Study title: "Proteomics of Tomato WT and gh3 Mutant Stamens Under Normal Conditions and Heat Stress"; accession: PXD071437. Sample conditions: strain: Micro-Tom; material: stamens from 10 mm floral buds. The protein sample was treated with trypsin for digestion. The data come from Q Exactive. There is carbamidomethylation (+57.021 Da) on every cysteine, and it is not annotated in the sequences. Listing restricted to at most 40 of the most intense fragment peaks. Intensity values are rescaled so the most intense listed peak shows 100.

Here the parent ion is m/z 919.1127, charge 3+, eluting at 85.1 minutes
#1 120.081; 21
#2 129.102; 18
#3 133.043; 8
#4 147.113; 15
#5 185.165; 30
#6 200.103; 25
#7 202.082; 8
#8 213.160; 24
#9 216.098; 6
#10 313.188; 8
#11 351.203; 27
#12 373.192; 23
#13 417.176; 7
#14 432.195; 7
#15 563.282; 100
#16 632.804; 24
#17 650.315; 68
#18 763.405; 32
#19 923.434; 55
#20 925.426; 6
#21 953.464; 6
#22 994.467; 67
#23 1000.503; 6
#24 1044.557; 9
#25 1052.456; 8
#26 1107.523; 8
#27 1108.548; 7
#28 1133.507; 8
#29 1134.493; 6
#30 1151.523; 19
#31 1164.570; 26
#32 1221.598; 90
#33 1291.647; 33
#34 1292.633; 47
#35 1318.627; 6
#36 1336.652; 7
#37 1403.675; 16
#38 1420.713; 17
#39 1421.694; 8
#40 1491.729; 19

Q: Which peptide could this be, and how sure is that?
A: IVCTSFNGASNIAQAGGLACLSPDGFK (99%)

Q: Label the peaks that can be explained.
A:
147.113  y1
351.203  y3
563.282  y5
650.315  y6
763.405  y7
923.434  y8
994.467  y9
1164.570  y11
1221.598  y12
1292.633  y13
1491.729  y15
213.160  b2
373.192  b3
1151.523  b11
129.102  y1-H2O
1403.675  y14-NH3
1133.507  b11-H2O
1134.493  b11-NH3
1318.627  b13-NH3
185.165  a2
200.103  internal-AQ
202.082  internal-SN
216.098  internal-GAS
313.188  internal-IAQ
417.176  internal-PDGF
432.195  internal-ACLS
120.081  immonium F
133.043  immonium C(cam)

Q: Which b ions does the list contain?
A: b2, b3 and b11.